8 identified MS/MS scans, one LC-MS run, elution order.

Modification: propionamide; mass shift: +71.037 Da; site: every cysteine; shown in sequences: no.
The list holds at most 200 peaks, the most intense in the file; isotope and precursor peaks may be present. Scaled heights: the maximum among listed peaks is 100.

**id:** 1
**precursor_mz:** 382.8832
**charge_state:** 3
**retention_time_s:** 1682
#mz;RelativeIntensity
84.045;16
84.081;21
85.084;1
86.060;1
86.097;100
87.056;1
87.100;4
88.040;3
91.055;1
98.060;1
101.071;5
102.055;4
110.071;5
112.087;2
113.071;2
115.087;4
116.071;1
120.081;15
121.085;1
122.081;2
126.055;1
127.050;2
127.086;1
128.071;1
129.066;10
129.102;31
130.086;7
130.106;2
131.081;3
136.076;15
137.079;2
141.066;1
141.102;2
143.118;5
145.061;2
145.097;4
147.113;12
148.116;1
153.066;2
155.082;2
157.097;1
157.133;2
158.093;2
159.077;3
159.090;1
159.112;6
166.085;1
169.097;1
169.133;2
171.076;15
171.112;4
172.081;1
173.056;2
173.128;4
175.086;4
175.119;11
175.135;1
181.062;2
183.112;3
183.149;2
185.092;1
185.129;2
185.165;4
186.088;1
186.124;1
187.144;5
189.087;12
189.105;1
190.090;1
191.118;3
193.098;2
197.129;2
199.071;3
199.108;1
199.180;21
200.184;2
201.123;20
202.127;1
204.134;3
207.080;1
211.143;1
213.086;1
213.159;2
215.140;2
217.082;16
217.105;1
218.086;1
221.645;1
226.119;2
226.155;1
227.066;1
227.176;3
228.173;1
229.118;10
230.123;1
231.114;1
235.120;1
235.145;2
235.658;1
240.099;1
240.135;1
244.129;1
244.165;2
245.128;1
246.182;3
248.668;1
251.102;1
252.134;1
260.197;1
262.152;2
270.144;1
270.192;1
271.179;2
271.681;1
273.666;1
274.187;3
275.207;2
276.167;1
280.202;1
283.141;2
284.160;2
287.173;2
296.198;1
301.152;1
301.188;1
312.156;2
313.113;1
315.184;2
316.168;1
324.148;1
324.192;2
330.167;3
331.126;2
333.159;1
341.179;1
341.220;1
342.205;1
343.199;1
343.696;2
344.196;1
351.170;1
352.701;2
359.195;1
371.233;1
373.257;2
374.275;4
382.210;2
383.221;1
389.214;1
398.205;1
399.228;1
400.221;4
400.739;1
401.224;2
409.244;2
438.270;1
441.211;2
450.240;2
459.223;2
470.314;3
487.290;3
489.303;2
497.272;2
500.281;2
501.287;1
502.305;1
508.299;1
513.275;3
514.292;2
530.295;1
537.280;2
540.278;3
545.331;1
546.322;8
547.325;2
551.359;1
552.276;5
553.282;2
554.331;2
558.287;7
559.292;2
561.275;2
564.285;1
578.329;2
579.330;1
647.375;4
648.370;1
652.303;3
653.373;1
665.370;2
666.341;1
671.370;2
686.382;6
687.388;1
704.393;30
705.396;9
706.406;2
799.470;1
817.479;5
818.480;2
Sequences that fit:
1. TDLIGTGDKVK - 0.99
Modifications: none
Formula: C49H87N13O18
Annotated peaks: 84.081 = imm. K-NH3, 85.084 = imm. K-NH3 13C, 86.097 = imm. L/I, 87.100 = imm. L/I 13C, 88.040 = imm. D, 129.102 = y1-H2O, 130.086 = y1-NH3, 130.106 = y1-H2O 13C, 147.113 = y1, 148.116 = y1 13C, 189.087 = a2, 190.090 = a2 13C, 199.071 = b2-H2O, 217.082 = b2, 218.086 = b2 13C, 228.173 = y2-H2O, 246.182 = y2, 273.666 = y5 2+, 301.152 = int(GDK), 312.156 = b3-H2O, 315.184 = y6-H2O 2+, 324.192 = y6 2+, 330.167 = b3, 331.126 = int(GTGD), 342.205 = int(DLI), 343.199 = int(DKV), 343.696 = y7-H2O 2+, 344.196 = y7-H2O 2+ 13C, 352.701 = y7 2+, 374.275 = y3, 400.221 = int(GDKV), 401.224 = int(GDKV) 13C, 409.244 = y8 2+, 489.303 = y4, 500.281 = b5, 501.287 = b5 13C, 514.292 = y10-H2O 2+, 546.322 = y5, 547.325 = y5 13C, 647.375 = y6, 686.382 = y7-H2O, 687.388 = y7-H2O 13C, 704.393 = y7, 705.396 = y7 13C, 706.406 = y7 13C2, 799.470 = y8-H2O, 817.479 = y8, 818.480 = y8 13C

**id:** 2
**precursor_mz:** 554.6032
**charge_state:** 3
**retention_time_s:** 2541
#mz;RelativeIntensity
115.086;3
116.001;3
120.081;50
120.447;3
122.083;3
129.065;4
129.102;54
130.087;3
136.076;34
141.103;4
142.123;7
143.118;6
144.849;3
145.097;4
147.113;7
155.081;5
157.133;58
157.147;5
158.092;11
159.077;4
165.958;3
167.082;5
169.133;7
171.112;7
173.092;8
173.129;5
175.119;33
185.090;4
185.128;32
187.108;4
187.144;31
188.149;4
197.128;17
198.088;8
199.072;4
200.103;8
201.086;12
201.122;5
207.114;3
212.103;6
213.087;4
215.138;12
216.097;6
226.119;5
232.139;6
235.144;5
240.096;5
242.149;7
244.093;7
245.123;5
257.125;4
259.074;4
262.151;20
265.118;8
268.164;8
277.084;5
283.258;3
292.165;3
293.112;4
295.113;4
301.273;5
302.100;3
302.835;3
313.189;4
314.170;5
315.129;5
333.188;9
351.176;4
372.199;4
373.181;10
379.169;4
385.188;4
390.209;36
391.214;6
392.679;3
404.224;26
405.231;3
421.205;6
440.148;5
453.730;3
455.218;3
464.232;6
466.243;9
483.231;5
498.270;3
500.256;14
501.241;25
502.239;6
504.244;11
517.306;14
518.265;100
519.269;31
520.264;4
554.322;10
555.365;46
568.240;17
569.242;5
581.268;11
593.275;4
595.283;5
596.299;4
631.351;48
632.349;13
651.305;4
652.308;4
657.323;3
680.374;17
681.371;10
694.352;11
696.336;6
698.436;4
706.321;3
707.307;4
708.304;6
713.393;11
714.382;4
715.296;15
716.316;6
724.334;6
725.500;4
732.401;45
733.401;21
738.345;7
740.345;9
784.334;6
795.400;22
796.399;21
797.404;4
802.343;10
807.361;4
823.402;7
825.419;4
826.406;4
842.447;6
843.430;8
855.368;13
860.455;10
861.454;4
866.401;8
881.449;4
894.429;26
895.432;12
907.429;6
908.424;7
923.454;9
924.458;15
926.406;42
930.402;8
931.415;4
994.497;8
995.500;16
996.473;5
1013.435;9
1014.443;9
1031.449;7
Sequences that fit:
1. KYEM[+15.9949]FSQTLQQSR - 0.99
Modifications: oxidation on M4
Formula: C71H112N20O24S
Annotated peaks: 120.081 = imm. F, 136.076 = imm. Y, 158.092 = y1-NH3, 175.119 = y1, 245.123 = y2-NH3, 262.151 = y2, 292.165 = b2, 372.199 = y3-H2O, 373.181 = y3-NH3, 390.209 = y3, 391.214 = y3 13C, 421.205 = b3, 440.148 = int(YEM[+15.9949]), 500.256 = y4-H2O, 501.241 = y4-NH3, 504.244 = b4-CH4SO, 518.265 = y4, 519.269 = y4 13C, 568.240 = b4, 569.242 = b4 13C, 631.351 = y5, 632.349 = y5 13C, 714.382 = y6-H2O, 732.401 = y6, 733.401 = y6 13C, 738.345 = b6-CH4SO, 784.334 = b6-H2O, 802.343 = b6, 842.447 = y7-H2O, 843.430 = y7-NH3, 860.455 = y7, 861.454 = y7 13C, 866.401 = b7-CH4SO, 930.402 = b7, 1013.435 = b8-H2O, 1014.443 = b8-H2O 13C, 1031.449 = b8

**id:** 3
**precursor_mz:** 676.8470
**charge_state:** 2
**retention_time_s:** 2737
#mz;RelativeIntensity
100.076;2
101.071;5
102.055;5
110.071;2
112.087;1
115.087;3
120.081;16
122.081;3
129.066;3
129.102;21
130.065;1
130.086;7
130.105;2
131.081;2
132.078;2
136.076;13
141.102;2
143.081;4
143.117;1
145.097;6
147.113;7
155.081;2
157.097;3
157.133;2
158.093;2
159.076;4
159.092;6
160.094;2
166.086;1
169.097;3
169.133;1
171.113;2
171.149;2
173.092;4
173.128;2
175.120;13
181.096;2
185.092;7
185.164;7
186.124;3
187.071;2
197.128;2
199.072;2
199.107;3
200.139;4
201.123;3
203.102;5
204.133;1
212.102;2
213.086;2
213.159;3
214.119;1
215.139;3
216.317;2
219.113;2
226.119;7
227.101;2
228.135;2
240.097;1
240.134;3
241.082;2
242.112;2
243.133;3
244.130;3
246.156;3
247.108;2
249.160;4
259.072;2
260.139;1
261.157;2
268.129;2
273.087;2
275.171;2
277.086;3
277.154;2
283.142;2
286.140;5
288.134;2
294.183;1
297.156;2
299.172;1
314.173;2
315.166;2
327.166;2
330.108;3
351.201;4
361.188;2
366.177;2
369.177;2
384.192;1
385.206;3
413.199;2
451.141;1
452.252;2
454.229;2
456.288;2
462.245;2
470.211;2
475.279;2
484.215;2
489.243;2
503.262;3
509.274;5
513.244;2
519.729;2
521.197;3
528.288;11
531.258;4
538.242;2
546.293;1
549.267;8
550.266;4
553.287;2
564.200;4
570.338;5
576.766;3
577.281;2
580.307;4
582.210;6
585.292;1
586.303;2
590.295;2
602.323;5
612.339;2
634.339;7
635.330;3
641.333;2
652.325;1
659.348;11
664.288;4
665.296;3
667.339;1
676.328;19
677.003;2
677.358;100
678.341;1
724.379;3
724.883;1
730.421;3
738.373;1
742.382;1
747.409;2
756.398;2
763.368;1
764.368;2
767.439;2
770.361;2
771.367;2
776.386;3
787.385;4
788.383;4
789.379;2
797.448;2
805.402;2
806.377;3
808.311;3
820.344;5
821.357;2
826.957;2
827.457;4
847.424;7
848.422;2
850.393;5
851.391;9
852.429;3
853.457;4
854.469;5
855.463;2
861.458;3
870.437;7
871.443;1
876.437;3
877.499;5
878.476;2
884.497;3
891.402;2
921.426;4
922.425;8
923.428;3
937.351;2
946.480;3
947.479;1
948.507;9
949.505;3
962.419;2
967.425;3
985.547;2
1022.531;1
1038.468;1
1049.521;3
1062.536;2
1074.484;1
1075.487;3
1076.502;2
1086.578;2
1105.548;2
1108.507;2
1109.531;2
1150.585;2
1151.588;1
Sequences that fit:
1. TTTTSNLGM[+15.9949]ALAR - 0.90
Modifications: oxidation on M9
Formula: C54H97N17O21S
Annotated peaks: 112.087 = imm. R-NH3, 158.093 = y1-NH3, 175.120 = y1, 185.092 = b2-H2O, 203.102 = b2, 246.156 = y2, 286.140 = b3-H2O, 570.338 = y6-CH4SO, 634.339 = y6, 747.409 = y7, 776.386 = b8, 861.458 = y8, 884.497 = y9-CH4SO, 948.507 = y9, 949.505 = y9 13C, 985.547 = y10-CH4SO, 1049.521 = y10, 1150.585 = y11, 1151.588 = y11 13C

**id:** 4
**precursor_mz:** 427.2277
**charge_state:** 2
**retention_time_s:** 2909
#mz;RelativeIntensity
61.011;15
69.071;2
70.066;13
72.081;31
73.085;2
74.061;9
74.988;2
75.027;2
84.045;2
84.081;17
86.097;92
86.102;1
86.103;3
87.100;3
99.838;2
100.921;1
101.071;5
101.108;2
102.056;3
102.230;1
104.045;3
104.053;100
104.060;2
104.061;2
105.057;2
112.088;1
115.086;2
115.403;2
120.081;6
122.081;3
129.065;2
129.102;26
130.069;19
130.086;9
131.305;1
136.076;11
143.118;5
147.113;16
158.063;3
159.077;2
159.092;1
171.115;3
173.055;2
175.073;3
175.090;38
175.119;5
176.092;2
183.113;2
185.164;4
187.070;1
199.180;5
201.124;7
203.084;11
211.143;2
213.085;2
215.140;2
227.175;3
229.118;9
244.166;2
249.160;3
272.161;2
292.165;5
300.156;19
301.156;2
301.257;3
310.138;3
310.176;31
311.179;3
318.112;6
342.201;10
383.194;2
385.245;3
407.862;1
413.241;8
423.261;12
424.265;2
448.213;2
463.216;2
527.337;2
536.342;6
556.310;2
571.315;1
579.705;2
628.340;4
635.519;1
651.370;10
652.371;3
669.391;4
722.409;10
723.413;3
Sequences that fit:
1. MADILYK - 0.99
Modifications: none
Formula: C39H64N8O11S
Annotated peaks: 84.081 = imm. K-NH3, 86.097 = imm. L/I, 87.100 = imm. L/I 13C, 101.108 = imm. K, 104.053 = imm. M, 105.057 = imm. M 13C, 129.102 = y1-H2O, 130.086 = y1-NH3, 136.076 = imm. Y, 147.113 = y1, 159.077 = int(AD-CO), 175.090 = a2, 176.092 = a2 13C, 187.070 = int(AD), 199.180 = int(IL-CO), 201.124 = int(DI-CO), 203.084 = b2, 227.175 = int(IL), 229.118 = int(DI), 292.165 = y2-H2O, 300.156 = int(ADI), 301.156 = int(ADI) 13C, 310.176 = y2, 311.179 = y2 13C, 318.112 = b3, 342.201 = int(DIL), 413.241 = int(ADIL), 423.261 = y3, 424.265 = y3 13C, 536.342 = y4, 651.370 = y5, 652.371 = y5 13C, 722.409 = y6, 723.413 = y6 13C

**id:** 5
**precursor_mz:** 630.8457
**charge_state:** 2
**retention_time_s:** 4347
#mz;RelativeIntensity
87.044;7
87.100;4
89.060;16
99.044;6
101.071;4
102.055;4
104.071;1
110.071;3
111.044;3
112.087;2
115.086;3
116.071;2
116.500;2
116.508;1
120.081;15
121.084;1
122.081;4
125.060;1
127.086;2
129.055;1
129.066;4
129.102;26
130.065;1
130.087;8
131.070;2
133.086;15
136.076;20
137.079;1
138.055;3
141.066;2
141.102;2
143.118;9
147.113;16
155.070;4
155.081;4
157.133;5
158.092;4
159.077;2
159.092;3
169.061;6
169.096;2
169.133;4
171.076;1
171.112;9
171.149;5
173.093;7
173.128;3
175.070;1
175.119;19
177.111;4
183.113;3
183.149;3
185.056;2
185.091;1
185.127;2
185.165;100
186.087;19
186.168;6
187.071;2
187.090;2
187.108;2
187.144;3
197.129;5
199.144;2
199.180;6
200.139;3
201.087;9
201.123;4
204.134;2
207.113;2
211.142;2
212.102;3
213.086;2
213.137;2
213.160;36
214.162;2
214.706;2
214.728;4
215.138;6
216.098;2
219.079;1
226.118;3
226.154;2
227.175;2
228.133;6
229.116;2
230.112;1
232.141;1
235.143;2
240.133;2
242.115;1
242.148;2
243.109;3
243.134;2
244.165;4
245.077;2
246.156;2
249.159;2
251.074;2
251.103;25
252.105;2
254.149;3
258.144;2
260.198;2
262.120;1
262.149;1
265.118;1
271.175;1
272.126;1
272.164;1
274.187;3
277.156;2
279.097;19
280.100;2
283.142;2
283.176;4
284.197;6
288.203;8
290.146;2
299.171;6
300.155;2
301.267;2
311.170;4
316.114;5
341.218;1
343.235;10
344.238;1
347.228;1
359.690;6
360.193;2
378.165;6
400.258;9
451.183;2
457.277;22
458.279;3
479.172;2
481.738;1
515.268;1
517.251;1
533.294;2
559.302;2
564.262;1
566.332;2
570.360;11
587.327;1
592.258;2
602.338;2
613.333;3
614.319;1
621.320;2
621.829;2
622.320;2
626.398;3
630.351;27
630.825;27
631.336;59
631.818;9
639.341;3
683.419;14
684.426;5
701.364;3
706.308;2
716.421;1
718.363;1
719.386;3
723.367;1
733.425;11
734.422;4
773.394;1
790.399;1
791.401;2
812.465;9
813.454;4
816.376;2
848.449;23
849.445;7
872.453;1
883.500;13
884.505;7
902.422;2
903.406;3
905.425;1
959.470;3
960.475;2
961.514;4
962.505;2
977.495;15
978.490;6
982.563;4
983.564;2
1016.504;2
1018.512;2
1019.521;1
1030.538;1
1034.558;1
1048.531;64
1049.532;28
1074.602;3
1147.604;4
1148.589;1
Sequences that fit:
1. LVAEDYLGGPVK - 0.99
Modifications: none
Formula: C58H93N13O18
Annotated peaks: 102.055 = imm. E, 127.086 = int(GP-CO), 129.102 = y1-H2O, 130.087 = y1-NH3, 136.076 = imm. Y, 137.079 = imm. Y 13C, 143.118 = int(VA-CO), 147.113 = y1, 155.081 = int(GP), 169.133 = int(PV-CO), 171.112 = int(VA), 173.093 = int(AE-CO), 185.165 = a2, 186.168 = a2 13C, 197.129 = int(PV), 201.087 = int(AE), 212.102 = int(GGP), 213.160 = b2, 214.162 = b2 13C, 228.133 = int(LGG), 245.077 = int(ED), 249.159 = int(YL-CO), 251.103 = int(DY-CO), 252.105 = int(DY-CO) 13C, 254.149 = int(GPV), 277.156 = int(YL), 279.097 = int(DY), 280.100 = int(DY) 13C, 284.197 = b3, 300.155 = int(VAE), 311.170 = int(GGPV), 316.114 = int(AED), 343.235 = y3, 344.238 = y3 13C, 400.258 = y4, 457.277 = y5, 458.279 = y5 13C, 570.360 = y6, 733.425 = y7, 734.422 = y7 13C, 848.449 = y8, 849.445 = y8 13C, 977.495 = y9, 978.490 = y9 13C, 1048.531 = y10, 1049.532 = y10 13C, 1147.604 = y11

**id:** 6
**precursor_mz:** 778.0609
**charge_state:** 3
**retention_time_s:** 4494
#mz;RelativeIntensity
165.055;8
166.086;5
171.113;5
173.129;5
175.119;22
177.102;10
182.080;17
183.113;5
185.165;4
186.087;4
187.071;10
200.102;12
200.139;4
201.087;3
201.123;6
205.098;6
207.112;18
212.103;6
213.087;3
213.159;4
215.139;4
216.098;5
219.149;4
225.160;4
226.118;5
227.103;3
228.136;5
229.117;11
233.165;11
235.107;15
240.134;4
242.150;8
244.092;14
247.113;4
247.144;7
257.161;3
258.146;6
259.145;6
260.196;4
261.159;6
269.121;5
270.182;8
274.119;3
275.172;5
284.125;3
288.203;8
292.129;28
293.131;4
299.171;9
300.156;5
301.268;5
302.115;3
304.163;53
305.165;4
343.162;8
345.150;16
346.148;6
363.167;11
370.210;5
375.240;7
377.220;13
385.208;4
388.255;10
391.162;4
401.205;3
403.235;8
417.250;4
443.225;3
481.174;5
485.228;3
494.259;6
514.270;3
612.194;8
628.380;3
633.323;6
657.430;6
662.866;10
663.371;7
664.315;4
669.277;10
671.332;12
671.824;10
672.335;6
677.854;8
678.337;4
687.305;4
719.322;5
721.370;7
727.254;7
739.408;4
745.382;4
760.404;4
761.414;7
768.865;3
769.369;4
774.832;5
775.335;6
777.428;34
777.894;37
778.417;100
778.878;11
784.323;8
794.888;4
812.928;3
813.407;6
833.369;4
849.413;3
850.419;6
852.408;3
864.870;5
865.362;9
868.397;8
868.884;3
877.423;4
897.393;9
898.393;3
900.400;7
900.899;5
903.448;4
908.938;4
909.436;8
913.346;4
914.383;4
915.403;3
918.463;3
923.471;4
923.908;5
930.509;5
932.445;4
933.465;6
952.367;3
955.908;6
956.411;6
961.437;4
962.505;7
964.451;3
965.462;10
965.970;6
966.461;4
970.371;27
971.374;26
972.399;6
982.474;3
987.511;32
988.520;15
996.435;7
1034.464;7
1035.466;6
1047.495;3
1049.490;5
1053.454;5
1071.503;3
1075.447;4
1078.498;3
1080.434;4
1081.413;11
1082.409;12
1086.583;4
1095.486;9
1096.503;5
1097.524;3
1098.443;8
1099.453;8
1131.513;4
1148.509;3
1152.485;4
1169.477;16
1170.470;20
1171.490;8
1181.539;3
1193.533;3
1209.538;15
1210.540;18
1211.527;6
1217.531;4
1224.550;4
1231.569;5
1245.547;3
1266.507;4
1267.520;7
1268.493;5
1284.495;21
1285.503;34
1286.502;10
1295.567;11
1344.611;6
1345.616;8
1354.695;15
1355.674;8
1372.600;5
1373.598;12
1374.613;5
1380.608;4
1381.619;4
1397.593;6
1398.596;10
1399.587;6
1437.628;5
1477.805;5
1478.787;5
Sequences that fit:
1. VGFVLNNM[+15.9949]SPGNVPEKSEELR - 0.90
Modifications: oxidation on M8
Formula: C100H162N28O34S
Annotated peaks: 175.119 = y1, 288.203 = y2, 304.163 = b3, 305.165 = b3 13C, 375.240 = a4, 403.235 = b4, 417.250 = y3, 494.259 = y8 2+, 633.323 = y5, 677.854 = y12 2+, 721.370 = y13 2+, 761.414 = y6, 794.888 = y14 2+, 850.419 = b16 2+, 900.400 = y16-NH3 2+, 900.899 = y16-NH3 2+ 13C, 908.938 = y16 2+, 909.436 = y16 2+ 13C, 933.465 = y17-CH4SO 2+, 961.437 = b9-NH3, 965.462 = y17 2+, 965.970 = y17 2+ 13C, 987.511 = y8, 988.520 = y8 13C, 1086.583 = y9, 1354.695 = y12

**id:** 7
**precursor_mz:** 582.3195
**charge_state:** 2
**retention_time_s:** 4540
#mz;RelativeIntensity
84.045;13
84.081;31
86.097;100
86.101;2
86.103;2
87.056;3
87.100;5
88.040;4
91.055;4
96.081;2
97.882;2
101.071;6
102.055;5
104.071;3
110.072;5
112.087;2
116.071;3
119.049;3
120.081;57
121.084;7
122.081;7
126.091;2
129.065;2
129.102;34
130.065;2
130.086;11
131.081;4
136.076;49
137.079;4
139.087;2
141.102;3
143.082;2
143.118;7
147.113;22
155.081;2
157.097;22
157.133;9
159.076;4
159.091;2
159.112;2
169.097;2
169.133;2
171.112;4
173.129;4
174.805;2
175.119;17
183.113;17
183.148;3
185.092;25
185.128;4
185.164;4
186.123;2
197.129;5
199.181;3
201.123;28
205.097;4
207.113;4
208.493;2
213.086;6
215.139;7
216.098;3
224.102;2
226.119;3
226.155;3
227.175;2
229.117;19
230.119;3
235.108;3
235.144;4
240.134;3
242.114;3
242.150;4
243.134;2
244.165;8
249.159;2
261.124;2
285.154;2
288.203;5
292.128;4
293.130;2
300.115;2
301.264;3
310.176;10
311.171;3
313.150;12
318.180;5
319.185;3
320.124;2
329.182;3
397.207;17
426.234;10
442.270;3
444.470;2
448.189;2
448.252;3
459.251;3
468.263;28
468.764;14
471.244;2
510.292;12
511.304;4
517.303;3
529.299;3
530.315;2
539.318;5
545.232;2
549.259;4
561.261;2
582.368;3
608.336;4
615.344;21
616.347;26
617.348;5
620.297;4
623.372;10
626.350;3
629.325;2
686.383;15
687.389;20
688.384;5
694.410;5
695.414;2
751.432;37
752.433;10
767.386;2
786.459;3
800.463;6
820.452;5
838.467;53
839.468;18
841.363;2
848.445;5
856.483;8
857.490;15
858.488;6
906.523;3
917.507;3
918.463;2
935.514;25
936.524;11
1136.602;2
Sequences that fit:
1. LDPSGAILSYK - 0.99
Modifications: none
Formula: C53H86N12O17
Annotated peaks: 84.081 = imm. K-NH3, 86.097 = imm. L/I, 88.040 = imm. D, 101.071 = int(GA-CO), 129.065 = int(GA), 129.102 = y1-H2O, 130.086 = y1-NH3, 136.076 = imm. Y, 137.079 = imm. Y 13C, 147.113 = y1, 157.097 = int(PS-CO), 157.133 = int(AI-CO), 185.092 = int(PS), 185.128 = int(AI), 199.181 = int(IL-CO), 201.123 = a2, 213.086 = int(DP), 216.098 = int(SGA), 224.102 = int(PSG-H2O), 227.175 = int(IL), 229.117 = b2, 230.119 = b2 13C, 242.114 = int(PSG), 242.150 = int(GAI), 300.115 = int(DPS), 310.176 = y2, 313.150 = int(PSGA), 329.182 = int(SGAI), 397.207 = y3, 426.234 = int(PSGAI), 459.251 = y9-H2O 2+, 468.263 = y9 2+, 468.764 = y9 2+ 13C, 510.292 = y4, 539.318 = int(PSGAIL), 623.372 = y5, 694.410 = y6, 695.414 = y6 13C, 751.432 = y7, 752.433 = y7 13C, 820.452 = y8-H2O, 838.467 = y8, 839.468 = y8 13C, 917.507 = y9-H2O, 935.514 = y9, 936.524 = y9 13C

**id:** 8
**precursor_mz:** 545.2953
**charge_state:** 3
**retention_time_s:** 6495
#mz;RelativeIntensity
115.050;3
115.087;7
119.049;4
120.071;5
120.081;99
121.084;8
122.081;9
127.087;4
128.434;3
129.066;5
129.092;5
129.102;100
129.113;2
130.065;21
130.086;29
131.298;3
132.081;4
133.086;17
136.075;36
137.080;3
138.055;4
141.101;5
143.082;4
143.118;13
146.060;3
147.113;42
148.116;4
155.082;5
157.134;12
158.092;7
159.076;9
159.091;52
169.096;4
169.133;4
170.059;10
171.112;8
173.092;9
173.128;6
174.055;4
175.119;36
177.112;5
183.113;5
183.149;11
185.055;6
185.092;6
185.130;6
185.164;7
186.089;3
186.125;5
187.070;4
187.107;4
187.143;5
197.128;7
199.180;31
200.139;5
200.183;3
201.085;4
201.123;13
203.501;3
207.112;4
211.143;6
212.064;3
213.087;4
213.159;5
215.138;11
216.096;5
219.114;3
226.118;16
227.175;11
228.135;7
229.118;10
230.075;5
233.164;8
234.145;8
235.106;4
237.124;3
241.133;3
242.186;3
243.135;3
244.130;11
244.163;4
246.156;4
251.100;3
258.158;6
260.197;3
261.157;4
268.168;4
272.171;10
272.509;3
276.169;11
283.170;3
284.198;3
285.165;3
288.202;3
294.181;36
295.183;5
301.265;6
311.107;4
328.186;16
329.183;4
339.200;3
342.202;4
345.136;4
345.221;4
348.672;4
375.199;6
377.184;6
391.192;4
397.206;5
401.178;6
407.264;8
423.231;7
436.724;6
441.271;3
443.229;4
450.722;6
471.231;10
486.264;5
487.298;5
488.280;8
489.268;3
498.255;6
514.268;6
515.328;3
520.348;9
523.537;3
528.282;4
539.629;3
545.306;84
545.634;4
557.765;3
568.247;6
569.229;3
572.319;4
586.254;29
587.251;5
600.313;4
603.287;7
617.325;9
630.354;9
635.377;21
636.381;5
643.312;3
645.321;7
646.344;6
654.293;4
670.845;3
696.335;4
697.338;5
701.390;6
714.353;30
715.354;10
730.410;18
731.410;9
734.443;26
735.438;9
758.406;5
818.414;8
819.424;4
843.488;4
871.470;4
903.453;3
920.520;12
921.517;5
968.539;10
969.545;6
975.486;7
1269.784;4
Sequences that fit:
1. QRGEDKWVDLIFK - 0.99
Modifications: none
Formula: C75H116N20O21
Annotated peaks: 120.081 = imm. F, 121.084 = imm. F 13C, 129.102 = y1-H2O, 129.113 = imm. R, 130.086 = y1-NH3, 147.113 = y1, 148.116 = y1 13C, 159.091 = imm. W, 276.169 = y2-H2O, 285.165 = b2, 294.181 = y2, 295.183 = y2 13C, 328.186 = int(VDL), 342.202 = int(DLI), 348.672 = b6-H2O 2+, 401.178 = int(WVD), 407.264 = y3, 441.271 = int(VDLI), 450.722 = b7 2+, 471.231 = b4, 489.268 = int(DLIF), 514.268 = int(WVDL), 520.348 = y4, 557.765 = b9 2+, 568.247 = b5-H2O, 569.229 = b5-NH3, 586.254 = b5, 635.377 = y5, 636.381 = y5 13C, 670.845 = b11 2+, 696.335 = b6-H2O, 714.353 = b6, 715.354 = b6 13C, 734.443 = y6, 920.520 = y7, 921.517 = y7 13C

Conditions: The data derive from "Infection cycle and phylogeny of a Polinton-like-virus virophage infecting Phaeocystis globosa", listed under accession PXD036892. Proteins were subjected to digestion with trypsin. The fragmentation method was HCD.